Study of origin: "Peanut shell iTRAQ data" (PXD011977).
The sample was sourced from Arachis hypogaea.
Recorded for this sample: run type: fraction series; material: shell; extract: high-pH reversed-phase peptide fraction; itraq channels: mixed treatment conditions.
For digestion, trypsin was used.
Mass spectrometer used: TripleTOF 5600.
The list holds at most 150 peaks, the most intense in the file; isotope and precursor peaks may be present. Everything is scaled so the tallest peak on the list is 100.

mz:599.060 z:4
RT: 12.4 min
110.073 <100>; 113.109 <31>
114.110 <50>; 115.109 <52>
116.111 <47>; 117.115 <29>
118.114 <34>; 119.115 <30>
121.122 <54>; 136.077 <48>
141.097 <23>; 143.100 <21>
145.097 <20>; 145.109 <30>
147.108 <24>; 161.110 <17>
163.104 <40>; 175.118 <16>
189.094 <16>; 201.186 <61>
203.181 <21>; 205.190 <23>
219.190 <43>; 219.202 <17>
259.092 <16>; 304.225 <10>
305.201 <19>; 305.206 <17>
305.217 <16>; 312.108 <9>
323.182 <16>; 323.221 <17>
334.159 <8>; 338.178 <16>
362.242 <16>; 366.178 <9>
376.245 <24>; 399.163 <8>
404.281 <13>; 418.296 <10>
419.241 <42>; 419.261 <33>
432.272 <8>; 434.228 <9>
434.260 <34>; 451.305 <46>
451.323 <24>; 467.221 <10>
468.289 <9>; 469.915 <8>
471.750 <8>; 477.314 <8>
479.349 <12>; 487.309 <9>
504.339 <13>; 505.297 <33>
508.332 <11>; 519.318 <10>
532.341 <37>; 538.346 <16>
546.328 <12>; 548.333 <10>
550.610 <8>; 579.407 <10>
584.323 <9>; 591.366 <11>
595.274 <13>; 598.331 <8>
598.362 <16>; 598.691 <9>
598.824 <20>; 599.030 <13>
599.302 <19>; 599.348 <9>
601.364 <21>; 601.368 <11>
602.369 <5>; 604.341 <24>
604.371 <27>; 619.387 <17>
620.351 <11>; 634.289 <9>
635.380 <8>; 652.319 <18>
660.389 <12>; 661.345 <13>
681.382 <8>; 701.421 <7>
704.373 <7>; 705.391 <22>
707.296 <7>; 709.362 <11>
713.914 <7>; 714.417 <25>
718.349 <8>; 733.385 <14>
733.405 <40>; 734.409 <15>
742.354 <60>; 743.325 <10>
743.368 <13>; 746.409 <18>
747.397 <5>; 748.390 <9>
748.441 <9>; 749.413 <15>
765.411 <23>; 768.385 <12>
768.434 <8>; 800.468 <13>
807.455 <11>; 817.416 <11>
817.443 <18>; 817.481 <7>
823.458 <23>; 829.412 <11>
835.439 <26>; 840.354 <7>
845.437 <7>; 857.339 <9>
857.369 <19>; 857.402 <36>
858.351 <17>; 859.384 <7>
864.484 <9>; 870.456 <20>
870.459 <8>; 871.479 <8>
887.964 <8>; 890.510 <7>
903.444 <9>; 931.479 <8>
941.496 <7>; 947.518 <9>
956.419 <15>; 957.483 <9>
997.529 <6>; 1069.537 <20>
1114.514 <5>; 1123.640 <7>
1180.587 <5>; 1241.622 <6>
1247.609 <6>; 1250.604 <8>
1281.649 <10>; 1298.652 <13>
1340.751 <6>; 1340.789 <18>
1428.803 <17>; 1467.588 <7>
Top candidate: (itraq8)-VQADPLDFLPEGFVERTR
Estimated probability: 90%
Other candidates: none
Formula: C101[13C]7H169N28[15N]O32
Theoretical neutral mass: 2392.2694 Da
Matched intensity: 19%
Bonds covered: 8 of 17
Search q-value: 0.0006
Neutral mass: 2392.211 Da
Residues the ladder does not order: A3-L6, D7-E11, V14-E15, R16-T17
Assigned peaks: 175.118 (y1) | 432.272 (y3) | 660.389 (y5) | 807.455 (y6) | 864.484 (y7) | 733.385 (y12^2+) | 931.479 (y16^2+) | 404.281 (b1) | 532.341 (b2) | 504.339 (a2) | 305.217 (tag ion) | 113.109 (reporter) | 114.110 (reporter) | 115.109 (reporter) | 116.111 (reporter) | 117.115 (reporter) | 118.114 (reporter) | 119.115 (reporter) | 121.122 (reporter)